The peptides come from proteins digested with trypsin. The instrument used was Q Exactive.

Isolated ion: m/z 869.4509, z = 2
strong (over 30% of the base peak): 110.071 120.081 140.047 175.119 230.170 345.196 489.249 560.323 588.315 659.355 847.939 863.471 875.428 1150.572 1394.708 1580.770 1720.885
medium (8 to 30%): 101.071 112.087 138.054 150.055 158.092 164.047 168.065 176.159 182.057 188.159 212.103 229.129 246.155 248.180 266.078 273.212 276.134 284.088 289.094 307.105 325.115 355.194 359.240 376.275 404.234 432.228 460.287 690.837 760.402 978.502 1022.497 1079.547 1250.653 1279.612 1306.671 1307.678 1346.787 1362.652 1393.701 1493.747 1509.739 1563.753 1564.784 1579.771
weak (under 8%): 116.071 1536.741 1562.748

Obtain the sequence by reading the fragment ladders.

With a charge of 2+, the precursor at m/z 869.4509 amounts to 1736.887 Da as a neutral molecule.

The y ions, taken from the C-terminus, build up from water plus a proton (19.018):
y1 175.119: +156.101 = R
y2 246.155: +71.036 = A
y3 359.240: +113.085 = L/I
y4 460.287: +101.047 = T
y 863.471: +403.184 = a stretch of undetermined residues
y 978.502: +115.031 = D
y 1079.547: +101.045 = T
y 1306.671: +227.124 = possibly A + R, or L/I + N, or Q + V
y 1393.701: +87.030 = S
Step from the final y ion to the whole peptide (MH+): 344.19 = D with the terminal +229.16

The b ions, taken from the N-terminus, build up from a proton (1.007):
b1 345.196: +344.189 = D with the terminal +229.16
b2 432.228: +87.032 = S
b3 489.249: +57.021 = G
b4 588.315: +99.066 = V
b5 659.355: +71.040 = A
b6 760.402: +101.047 = T
b7 875.428: +115.026 = D
b8 1022.497: +147.069 = F

Given the precursor mass, the b ion at 1022.497 and the y ion at 460.287 break bonds that are 256.12 apart: a mass that would fit Q + Q

Partial sequence: [+229.1629]-DSGVATDF<256.12>TLAR. L = Leu or Ile.

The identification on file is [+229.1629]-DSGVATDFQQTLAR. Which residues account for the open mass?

256.12 = QQ (calculated 256.117)
The whole peptide comes to 1736.890 Da, against 1736.887 measured.

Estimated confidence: 99%
Ions assigned:
immonium Q 101.07
immonium R-NH3 112.09
immonium F 120.08
y1-NH3 158.09
y1 175.12
y2-NH3 229.13
whole tag 230.17
y2 246.16
FQ internal 276.13
b1 345.20
y3 359.24
a2 404.23
b2 432.23
y4 460.29
b3 489.25
a4 560.32
b4 588.32
b5 659.36
b6 760.40
y7 863.47
b7 875.43
y8 978.50
b8 1022.50
y9 1079.55
y12 1306.67
y13 1393.70